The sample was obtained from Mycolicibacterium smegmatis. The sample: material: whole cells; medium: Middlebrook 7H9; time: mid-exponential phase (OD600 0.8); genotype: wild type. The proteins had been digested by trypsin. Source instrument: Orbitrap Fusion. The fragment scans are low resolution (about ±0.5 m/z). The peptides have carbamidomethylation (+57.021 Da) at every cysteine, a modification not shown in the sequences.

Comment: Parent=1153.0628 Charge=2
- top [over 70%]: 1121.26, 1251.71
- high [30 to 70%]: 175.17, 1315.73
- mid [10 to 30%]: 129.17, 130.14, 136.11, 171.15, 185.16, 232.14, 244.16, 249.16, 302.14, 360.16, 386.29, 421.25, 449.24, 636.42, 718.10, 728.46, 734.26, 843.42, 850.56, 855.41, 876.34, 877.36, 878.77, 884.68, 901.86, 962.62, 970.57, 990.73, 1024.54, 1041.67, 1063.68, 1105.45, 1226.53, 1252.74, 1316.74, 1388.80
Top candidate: FTEAFGVTHPIAQGGM(+15.99)QWVGR
Chance of being right: 0.90
Other contenders: none
Modifications: oxidation on M16
Molecular formula: C104H153N29O29S
Calculated monoisotopic mass: 2304.1110 Da
Explained intensity: 27%
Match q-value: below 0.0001
Source protein: 2-nitropropane dioxygenase NPD (MSMEI_5048, I7G701)
Species: Mycolicibacterium smegmatis
Measured neutral mass: 2304.111 Da
Residues the ladder does not order: F1-T2, E3-A4, G6-H9, P10-I11, Q13-V19
Peak assignments: 175.17 = y1+, 1315.73 = y12+, 1105.45 = y10+, 232.14 = y2+, 449.24 = b4+, 249.16 = b2+, 734.26 = b7-H2O+, 360.16 = b3-H2O+, 855.41 = y16++, 636.42 = b12++, 1316.74 = y12+ iso1, 421.25 = a4+